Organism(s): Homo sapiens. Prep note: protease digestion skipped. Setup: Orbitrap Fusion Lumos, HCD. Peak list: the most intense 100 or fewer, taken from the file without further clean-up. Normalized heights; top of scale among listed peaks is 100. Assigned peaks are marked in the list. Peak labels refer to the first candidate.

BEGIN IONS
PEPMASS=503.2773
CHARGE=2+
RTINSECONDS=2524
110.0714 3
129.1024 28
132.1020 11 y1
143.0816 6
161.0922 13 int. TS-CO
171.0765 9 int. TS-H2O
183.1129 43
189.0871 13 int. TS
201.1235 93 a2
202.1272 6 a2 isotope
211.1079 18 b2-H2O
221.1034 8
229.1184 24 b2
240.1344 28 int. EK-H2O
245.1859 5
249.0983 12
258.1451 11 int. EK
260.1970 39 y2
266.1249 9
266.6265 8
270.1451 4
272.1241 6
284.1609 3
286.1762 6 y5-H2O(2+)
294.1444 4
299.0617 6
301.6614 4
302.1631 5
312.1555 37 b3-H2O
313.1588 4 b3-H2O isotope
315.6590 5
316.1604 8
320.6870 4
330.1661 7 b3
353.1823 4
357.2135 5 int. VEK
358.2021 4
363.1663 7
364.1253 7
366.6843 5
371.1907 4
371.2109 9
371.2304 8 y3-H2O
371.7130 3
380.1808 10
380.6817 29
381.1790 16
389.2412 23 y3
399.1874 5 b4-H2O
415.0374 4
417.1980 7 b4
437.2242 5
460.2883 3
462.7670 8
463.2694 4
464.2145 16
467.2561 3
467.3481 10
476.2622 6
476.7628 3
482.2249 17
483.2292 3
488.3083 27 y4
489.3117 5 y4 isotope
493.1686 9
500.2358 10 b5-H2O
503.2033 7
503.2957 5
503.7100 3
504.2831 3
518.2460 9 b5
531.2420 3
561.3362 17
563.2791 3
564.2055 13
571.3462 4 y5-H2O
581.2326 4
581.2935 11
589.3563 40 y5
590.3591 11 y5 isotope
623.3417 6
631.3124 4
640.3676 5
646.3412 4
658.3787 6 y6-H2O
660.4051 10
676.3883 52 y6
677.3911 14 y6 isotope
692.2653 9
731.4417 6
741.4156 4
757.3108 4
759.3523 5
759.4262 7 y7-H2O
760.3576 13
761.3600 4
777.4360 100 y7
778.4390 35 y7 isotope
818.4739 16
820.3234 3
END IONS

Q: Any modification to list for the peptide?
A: No.

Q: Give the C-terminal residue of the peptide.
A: The residue is leucine or isoleucine (L/I).

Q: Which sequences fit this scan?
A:
1. EVTSTVEKI	0.99

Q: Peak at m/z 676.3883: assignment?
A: The signal at m/z 676.3883 is annotated y6: the last 6 residues (STVEKI), charge 1+.

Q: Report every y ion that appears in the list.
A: y1, y2, y3, y4, y5, y6 and y7.